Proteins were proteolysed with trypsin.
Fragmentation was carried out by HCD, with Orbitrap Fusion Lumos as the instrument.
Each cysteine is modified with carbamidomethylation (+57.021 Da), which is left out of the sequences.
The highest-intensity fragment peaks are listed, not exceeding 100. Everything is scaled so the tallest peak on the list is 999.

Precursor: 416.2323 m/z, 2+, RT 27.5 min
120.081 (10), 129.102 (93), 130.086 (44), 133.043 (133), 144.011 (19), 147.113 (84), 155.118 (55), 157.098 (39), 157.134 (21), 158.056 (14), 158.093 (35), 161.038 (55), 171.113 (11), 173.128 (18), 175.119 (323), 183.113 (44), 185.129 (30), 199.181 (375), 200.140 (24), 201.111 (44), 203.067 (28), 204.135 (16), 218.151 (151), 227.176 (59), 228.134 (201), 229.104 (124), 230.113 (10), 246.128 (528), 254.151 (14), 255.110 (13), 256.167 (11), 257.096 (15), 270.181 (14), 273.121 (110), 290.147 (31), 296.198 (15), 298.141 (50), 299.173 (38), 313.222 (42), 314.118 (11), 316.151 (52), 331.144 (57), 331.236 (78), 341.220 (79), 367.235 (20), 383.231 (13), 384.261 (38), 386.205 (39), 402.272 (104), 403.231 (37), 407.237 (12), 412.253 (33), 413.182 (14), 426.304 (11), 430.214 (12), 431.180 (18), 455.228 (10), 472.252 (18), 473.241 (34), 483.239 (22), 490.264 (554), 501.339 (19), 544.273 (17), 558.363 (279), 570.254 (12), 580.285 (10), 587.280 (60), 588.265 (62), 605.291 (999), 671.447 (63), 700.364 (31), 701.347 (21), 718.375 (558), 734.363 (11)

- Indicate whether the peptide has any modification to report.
  Negative.

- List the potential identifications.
  - ILDSLDR 99%

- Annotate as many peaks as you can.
  175.119 (y1), 290.147 (y2), 403.231 (y3), 490.264 (y4), 605.291 (y5), 718.375 (y6), 227.176 (b2), 158.093 (y1-NH3), 273.121 (y2-NH3), 386.205 (y3-NH3), 472.252 (y4-H2O), 473.241 (y4-NH3), 587.280 (y5-H2O), 588.265 (y5-NH3), 700.364 (y6-H2O), 701.347 (y6-NH3), 199.181 (a2), 203.067 (int. DS), 298.141 (int. LDS-H2O), 316.151 (int. LDS), 431.180 (int. DSLD)
Further peaks fit a co-eluting peptide: CLGVALAK/2 at m/z 416.24, with 147.113 (y1), 218.151 (y2), 331.144 (b3), 331.236 (y3), 402.272 (y4), 430.214 (b4), 501.339 (y5), 558.363 (y6), 671.447 (y7)